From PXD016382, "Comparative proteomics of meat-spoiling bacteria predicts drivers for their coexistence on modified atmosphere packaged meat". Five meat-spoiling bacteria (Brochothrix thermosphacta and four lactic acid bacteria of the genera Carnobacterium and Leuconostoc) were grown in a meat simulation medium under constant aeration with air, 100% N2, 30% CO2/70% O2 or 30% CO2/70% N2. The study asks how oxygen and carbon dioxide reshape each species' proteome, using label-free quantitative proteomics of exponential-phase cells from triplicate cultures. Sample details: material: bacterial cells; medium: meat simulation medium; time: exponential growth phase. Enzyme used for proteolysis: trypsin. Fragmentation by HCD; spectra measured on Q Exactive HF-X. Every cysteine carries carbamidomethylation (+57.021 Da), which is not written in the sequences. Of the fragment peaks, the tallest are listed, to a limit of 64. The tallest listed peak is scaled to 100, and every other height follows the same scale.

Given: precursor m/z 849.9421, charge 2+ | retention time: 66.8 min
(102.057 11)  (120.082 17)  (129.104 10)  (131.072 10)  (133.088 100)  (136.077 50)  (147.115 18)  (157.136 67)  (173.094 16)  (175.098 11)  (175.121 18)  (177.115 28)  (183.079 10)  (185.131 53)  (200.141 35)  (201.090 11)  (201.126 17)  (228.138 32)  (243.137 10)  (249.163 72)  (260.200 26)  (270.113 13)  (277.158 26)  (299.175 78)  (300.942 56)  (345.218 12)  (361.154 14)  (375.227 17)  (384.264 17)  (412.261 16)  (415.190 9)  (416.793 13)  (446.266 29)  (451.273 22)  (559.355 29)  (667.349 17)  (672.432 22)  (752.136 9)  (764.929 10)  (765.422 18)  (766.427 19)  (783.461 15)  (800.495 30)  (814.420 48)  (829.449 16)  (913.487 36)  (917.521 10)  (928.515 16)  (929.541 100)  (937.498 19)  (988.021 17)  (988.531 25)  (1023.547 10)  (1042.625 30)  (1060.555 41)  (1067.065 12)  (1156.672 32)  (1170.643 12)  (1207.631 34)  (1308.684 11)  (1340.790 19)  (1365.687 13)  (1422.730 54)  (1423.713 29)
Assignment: IYGGTFFVFTDYLR
Estimated probability: 0.99
Alternatives: none in contention
Mods: none | Molecular formula: C84H115N17O21 | Mass error: +14.3 ppm | Matched intensity: 26% | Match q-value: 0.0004 | Protein match: Transketolase (tkt, A0AAW9JZU0) | Observed mass: 1697.870 Da | Residues whose order the peaks leave open: I1-Y2, T10-D11, Y12-L13
Ion assignments:
(102.057 11) [unknown]  (120.082 17) [Imm-F]  (129.104 10) [unknown]  (131.072 10) [unknown]  (133.088 100) [unknown]  (136.077 50) [Imm-Y]  (147.115 18) [unknown]  (157.136 67) [unknown]  (173.094 16) [unknown]  (175.098 11) [unknown]  (175.121 18) [y1]  (177.115 28) [unknown]  (183.079 10) [unknown]  (185.131 53) [unknown]  (200.141 35) [unknown]  (201.090 11) [unknown]  (201.126 17) [unknown]  (228.138 32) [unknown]  (243.137 10) [unknown]  (249.163 72) [a2]  (260.200 26) [unknown]  (270.113 13) [unknown]  (277.158 26) [b2]  (299.175 78) [unknown]  (300.942 56) [unknown]  (345.218 12) [unknown]  (361.154 14) [unknown]  (375.227 17) [unknown]  (384.264 17) [unknown]  (412.261 16) [unknown]  (415.190 9) [unknown]  (416.793 13) [unknown]  (446.266 29) [unknown]  (451.273 22) [y3]  (559.355 29) [unknown]  (667.349 17) [y5]  (672.432 22) [unknown]  (752.136 9) [unknown]  (764.929 10) [unknown]  (765.422 18) [unknown]  (766.427 19) [unknown]  (783.461 15) [unknown]  (800.495 30) [unknown]  (814.420 48) [y6]  (829.449 16) [unknown]  (913.487 36) [y7]  (917.521 10) [unknown]  (928.515 16) [unknown]  (929.541 100) [unknown]  (937.498 19) [unknown]  (988.021 17) [unknown]  (988.531 25) [unknown]  (1023.547 10) [unknown]  (1042.625 30) [unknown]  (1060.555 41) [y8]  (1067.065 12) [unknown]  (1156.672 32) [unknown]  (1170.643 12) [unknown]  (1207.631 34) [y9]  (1308.684 11) [y10]  (1340.790 19) [unknown]  (1365.687 13) [unknown]  (1422.730 54) [y12]  (1423.713 29) [unknown]